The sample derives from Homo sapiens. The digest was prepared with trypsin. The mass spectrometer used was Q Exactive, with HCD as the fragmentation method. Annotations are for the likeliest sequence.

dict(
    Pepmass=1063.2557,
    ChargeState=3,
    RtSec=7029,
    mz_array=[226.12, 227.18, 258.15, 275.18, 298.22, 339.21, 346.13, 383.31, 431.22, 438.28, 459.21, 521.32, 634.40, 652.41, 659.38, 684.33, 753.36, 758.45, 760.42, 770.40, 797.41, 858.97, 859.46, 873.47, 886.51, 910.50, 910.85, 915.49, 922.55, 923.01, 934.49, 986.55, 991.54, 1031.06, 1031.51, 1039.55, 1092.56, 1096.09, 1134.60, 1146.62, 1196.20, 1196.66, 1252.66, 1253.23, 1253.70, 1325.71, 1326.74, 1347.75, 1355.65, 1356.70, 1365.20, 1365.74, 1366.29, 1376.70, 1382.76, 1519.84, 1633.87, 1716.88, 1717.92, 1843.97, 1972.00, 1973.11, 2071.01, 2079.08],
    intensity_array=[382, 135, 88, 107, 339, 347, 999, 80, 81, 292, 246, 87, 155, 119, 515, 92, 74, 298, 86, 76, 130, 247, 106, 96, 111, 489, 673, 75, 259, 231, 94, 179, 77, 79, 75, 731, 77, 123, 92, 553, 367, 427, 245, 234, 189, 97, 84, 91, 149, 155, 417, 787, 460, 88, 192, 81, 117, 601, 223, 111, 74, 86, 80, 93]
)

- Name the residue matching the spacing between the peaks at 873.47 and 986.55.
  The observed gap, 113.08, agrees with the residue mass of leucine or isoleucine (L/I), 113.08.

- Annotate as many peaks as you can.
  275.18: y2
659.38: y6
758.45: y7
873.47: y8
986.55: y9
1325.71: y12
1382.76: y13
1519.84: y14
760.42: y14(2+)
1843.97: y17
1039.55: y19(2+)
1096.09: y20(2+)
1146.62: y21(2+)
346.13: b3
459.21: b4
684.33: b6
797.41: b7
258.15: y2-NH3
1365.74: y13-NH3
1031.06: y19-NH3(2+)
1326.74: b12-H2O
923.01: b17-H2O(2+)
1092.56: b20-H2O(2+)
339.21: int(LPQ)
652.41: int(PQLVTL)

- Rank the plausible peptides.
  1. TDELPQLVTLPHPNLHGPEILDVPSTVQK: high, 99%

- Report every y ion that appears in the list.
  y2, y6, y7, y8, y9, y12, y13, y14, y17, y19, y20 and y21.

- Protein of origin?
  Fibronectin (FN1, P02751), residues 2082 to 2110.